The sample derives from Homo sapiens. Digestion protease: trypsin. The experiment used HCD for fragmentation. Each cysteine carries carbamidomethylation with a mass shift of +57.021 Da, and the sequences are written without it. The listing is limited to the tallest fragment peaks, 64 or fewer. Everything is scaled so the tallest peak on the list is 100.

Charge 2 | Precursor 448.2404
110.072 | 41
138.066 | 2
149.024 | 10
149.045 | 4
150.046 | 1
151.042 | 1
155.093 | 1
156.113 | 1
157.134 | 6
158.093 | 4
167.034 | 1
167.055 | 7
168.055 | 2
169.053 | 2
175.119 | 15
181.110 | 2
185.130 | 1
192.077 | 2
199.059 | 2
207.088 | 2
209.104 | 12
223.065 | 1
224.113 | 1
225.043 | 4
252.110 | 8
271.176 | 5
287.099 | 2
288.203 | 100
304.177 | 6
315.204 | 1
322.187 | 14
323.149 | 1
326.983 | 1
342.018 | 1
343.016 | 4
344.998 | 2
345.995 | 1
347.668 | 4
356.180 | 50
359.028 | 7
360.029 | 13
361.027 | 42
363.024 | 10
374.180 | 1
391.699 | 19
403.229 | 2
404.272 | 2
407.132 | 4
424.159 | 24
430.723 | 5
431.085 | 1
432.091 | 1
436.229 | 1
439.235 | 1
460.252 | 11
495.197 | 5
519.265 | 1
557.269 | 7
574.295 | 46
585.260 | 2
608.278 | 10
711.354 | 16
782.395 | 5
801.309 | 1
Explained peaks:
y(1) 175.119
y(2) 288.203
y(3) 403.229
y(4) 460.252
y(5) 574.295
y(6) 711.354
y(6) 2+ 356.180
y(7) 782.395
y(7) 2+ 391.699
b(2) 185.130
b(3) 322.187
b(4) 436.229
b(6) 608.278
y(1)-NH3 158.093
y(2)-NH3 271.176
y(5)-NH3 557.269
y(6)-NH3 2+ 347.668
b(3)-H2O 304.177
a(2) 157.134
p-H2O 2+ 439.235
int AH-CO 181.110
int AH 209.104
int HN-CO 224.113
int HN 252.110
int NGD 287.099
int AHN 323.149
int HNGD 424.159
H immonium 110.072
Rank 1: LAHNGDLR, 99%
Modifications: none | Monoisotopic mass: 894.4672 Da | Precursor mass error: -1.0 ppm | Intensity explained: 74% | Protein's organism: Homo sapiens | Measured neutral mass: 894.466 Da | Order not shown by the fragments: none